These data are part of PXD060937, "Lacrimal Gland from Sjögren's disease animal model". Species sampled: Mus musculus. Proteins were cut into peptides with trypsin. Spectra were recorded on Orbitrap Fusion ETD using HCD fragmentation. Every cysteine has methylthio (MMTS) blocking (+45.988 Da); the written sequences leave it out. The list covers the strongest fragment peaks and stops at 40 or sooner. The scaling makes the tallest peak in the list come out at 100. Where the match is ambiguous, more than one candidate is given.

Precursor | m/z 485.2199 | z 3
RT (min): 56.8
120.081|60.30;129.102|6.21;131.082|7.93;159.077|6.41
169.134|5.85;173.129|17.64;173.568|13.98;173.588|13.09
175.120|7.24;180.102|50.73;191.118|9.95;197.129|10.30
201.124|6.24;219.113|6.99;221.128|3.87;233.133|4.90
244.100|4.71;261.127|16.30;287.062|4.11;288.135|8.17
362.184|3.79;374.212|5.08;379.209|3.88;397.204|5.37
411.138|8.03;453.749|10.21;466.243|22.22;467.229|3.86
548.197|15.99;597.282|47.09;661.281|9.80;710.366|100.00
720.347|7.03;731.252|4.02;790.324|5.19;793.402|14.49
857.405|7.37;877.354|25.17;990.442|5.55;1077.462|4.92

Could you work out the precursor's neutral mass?
Neutral mass = 3 × (m/z − 1.00728) = 1452.638 Da.

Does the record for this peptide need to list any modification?
No, nothing to report.

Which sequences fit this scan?
GTFASLSELHCDK - secure, 99%

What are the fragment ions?
120.081 imm F
129.102 y1-H2O
131.082 a2
159.077 b2
288.135 b3-H2O
411.138 y3
467.229 internal-SELH
548.197 y4
661.281 y5
790.324 y6
877.354 y7
990.442 y8

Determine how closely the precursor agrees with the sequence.
m/z calculated: 485.2199. Resulting error: +0.1 ppm.